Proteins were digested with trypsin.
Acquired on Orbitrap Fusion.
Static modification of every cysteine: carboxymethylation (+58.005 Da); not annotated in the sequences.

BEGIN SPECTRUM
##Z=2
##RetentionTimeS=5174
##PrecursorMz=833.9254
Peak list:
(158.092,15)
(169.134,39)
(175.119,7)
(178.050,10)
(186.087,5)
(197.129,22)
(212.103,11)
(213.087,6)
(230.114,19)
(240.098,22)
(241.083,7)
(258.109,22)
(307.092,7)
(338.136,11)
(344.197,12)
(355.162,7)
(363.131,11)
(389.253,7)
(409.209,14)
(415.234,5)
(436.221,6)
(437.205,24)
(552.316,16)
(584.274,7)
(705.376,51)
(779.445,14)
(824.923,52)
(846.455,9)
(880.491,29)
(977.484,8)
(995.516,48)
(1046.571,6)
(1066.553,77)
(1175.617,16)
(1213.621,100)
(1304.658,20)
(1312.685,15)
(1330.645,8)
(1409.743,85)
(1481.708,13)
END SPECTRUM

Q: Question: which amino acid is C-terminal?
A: That is arginine (R).

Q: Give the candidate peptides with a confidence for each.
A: QEPVFADTNIYTLR, 99%

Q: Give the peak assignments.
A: y10 at 1213.621; y12 at 1409.743; y9 at 1066.553; precursor-18^2+ at 824.923; y12^2+ at 705.376; y8 at 995.516; internal-PV-28 at 169.134; y7 at 880.491; b4-17 at 437.205; internal-PV at 197.129; b2-18 at 240.098; b2 at 258.109; a2 at 230.114; y4 at 552.316; y1-17 at 158.092; y11 at 1312.685; y6 at 779.445; internal-PVF at 344.197; b3-17 at 338.136; y3 at 389.253; b5-17 at 584.274; y1 at 175.119; b2-17 at 241.083; b3 at 355.162; b4-18 at 436.221; internal-PVFA at 415.234

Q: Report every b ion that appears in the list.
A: b2 and b3.

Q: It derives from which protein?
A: [histone H3]-lysine(4) N-trimethyltransferase (A0A8D0IWG3), residues 388 to 401; the same sequence is also encoded elsewhere (other genes: 9).

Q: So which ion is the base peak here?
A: The peak at m/z 1213.621 is the ion y10, which here means the last 10 residues (FADTNIYTLR), charge 1+.

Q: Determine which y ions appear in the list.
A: y1, y3, y4, y6, y7, y8, y9, y10, y11 and y12.